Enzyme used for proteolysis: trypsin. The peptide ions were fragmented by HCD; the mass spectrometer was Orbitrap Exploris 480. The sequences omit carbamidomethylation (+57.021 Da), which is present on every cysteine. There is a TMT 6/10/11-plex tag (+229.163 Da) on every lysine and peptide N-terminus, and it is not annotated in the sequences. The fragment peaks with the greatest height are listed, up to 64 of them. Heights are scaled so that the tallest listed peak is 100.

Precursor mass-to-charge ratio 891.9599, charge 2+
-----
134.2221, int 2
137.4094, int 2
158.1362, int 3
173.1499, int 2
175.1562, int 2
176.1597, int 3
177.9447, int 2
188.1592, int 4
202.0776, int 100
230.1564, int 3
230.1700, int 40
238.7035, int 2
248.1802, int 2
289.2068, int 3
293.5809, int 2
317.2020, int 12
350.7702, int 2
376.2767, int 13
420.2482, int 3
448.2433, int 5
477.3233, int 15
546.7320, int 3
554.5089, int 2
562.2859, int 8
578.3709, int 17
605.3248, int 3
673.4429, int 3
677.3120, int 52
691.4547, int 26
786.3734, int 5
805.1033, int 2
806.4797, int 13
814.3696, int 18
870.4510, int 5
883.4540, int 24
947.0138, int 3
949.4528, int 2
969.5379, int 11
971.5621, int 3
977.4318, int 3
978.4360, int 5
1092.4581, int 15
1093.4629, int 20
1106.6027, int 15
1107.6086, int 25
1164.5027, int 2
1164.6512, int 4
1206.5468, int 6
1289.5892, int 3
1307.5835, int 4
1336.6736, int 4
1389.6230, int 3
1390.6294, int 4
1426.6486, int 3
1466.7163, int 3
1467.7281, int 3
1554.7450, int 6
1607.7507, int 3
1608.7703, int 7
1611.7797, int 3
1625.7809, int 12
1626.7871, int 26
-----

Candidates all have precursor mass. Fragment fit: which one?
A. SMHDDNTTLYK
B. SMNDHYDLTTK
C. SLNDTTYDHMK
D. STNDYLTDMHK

Answer: B
b and y ions matched to peaks: 4 for A, 16 for B, 4 for C and 3 for D.

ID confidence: very strong, 99%
Interpreted peaks:
- whole tag, 230.1700
- a1, 289.2068
- b1, 317.2020
- y1, 376.2767
- a2, 420.2482
- b2, 448.2433
- y2, 477.3233
- b7++, 546.7320
- b3, 562.2859
- y3, 578.3709
- y4-H2O, 673.4429
- b4, 677.3120
- y4, 691.4547
- a5, 786.3734
- y5, 806.4797
- b5, 814.3696
- p-NH3++, 883.4540
- y6, 969.5379
- b6, 977.4318
- b7, 1092.4581
- b7 13C, 1093.4629
- y7, 1106.6027
- b10-H2O, 1389.6230
- b10-H2O 13C, 1390.6294
- y10, 1466.7163
- y10 13C, 1467.7281